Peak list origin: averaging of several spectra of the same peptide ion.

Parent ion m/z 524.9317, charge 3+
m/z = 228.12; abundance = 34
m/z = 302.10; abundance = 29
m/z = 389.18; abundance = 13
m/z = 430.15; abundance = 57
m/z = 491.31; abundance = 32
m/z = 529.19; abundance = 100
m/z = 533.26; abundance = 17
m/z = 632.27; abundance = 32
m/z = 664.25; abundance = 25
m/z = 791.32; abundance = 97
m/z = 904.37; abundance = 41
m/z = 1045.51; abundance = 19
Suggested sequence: HYEVVYLIHEDR (prob. 90%)
Elemental formula: C72H105N19O21
Calculated monoisotopic mass: 1571.7732 Da
Matched intensity: 59%
Cleavages seen: 4 of 11
Residues whose order the peaks leave open: H1-E3, V5-Y6, I8-R12
Assignments:
b_3	430.15
b_4	529.19
b_6	791.32
b_7	904.37

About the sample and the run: The biological source of the sample is Zea mays. The technique used to fragment the peptides was HCD. Fragments were measured at unit resolution, so match them within 0.5 m/z.